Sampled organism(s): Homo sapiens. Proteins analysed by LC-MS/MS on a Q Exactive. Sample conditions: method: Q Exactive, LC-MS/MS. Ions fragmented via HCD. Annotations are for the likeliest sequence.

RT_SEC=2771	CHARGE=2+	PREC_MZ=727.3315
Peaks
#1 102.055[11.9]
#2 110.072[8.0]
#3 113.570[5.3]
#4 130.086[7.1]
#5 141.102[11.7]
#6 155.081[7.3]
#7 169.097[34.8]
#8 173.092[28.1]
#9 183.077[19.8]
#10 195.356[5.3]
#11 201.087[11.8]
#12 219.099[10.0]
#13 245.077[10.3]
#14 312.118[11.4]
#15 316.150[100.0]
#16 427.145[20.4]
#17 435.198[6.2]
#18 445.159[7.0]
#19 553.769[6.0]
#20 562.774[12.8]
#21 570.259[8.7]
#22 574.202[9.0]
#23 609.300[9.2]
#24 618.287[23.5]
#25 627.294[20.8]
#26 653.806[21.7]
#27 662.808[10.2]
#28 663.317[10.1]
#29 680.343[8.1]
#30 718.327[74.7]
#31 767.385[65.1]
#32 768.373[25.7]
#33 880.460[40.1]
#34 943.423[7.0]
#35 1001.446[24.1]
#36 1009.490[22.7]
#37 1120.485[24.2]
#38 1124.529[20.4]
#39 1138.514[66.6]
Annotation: 219.099 (y_2 +AE), 316.150 (y_3 +P), 609.300 (y_5 +RH), 680.343 (y_6 +A), 767.385 (y_7 +S), 880.460 (y_8 +L), 1009.490 (y_9 +E), 1124.529 (y_10 +D), 562.774 (y_10 2+), 627.294 (y_11 2+ +E), 662.808 (y_12 2+ +A), 201.087 (b_2 +EA), 445.159 (b_4 +ED), 574.202 (b_5 +E), 1001.446 (b_9), 1138.514 (b_10 +H), 618.287 (b_11 2+ +P), 653.806 (b_12 2+ +A), 435.198 (y_4-H2O), 663.317 (y_6-NH3), 553.769 (y_10-H2O 2+), 183.077 (b_2-H2O), 312.118 (b_3-H2O), 427.145 (b_4-H2O), 1120.485 (b_10-H2O), 102.055 (a_1), 173.092 (a_2), 718.327 (prec-H2O 2+), 141.102 (internal-PA-CO), 169.097 (internal-PA), 245.077 (internal-ED), 110.072 (imm H)
Top candidate: EAEDELSARHPAE [very strong]
Chemical formula: C59H92N18O25; Error: +0.2 ppm; From protein: Lon protease homolog, mitochondrial (LONP1, P36776); Position in protein: 245-257; Measured neutral mass: 1452.648 Da; Order not fixed by the main ion series: none